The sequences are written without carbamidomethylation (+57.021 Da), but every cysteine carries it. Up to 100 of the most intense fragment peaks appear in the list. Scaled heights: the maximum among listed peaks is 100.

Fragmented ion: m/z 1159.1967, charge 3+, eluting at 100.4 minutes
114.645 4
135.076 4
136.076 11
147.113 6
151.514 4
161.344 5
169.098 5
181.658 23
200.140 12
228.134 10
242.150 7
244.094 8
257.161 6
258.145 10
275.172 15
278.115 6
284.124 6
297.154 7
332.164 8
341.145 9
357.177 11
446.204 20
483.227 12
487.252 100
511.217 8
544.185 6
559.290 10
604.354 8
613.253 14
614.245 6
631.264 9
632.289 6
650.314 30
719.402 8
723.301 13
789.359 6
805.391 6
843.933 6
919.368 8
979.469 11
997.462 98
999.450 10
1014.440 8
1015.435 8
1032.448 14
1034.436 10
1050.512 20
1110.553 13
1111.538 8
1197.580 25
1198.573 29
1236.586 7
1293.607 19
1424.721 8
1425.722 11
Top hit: GTDTGQACQIQM[Oxidation]ADPAYNINISLPSYYPDQK
Confidence in the match: 80%
Alternatives: GTDTGQACQIQMSDPAYNINISLPSYYPDQK [10%]
Another sequence also explains some of the peaks.
Ions assigned, assuming the first:
* 136.076 = imm(Y)
* 147.113 = y1
* 169.098 = internal-PA
* 200.140 = internal-NI-CO
* 228.134 = internal-NI
* 242.150 = internal-QI
* 244.094 = internal-DQ
* 257.161 = y2-H2O
* 258.145 = y2-NH3
* 275.172 = y2
* 278.115 = internal-YN
* 284.124 = internal-ADP
* 332.164 = internal-PAY
* 341.145 = internal-PDQ
* 446.204 = internal-PAYN
* 487.252 = y4
* 511.217 = internal-PSYY
* 559.290 = internal-PAYNI
* 613.253 = b7-H2O
* 614.245 = b7-NH3
* 631.264 = b7
* 650.314 = y5
* 723.301 = internal-PSYYPD
* 919.368 = b9
* 979.469 = y8-H2O
* 997.462 = y8
* 1014.440 = b10-H2O
* 1015.435 = b10-H2O 13C
* 1032.448 = b10
* 1110.553 = y9
* 1197.580 = y10
* 1424.721 = y12
* 1425.722 = y12 13C

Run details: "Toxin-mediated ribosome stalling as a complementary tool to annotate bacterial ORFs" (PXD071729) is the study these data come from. Sample species: Mycobacterium tuberculosis H37Rv. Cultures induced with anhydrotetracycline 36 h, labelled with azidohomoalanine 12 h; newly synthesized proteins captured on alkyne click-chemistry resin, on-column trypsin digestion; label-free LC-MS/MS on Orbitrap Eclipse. Proteins were subjected to digestion with trypsin. Recorded on Orbitrap Eclipse.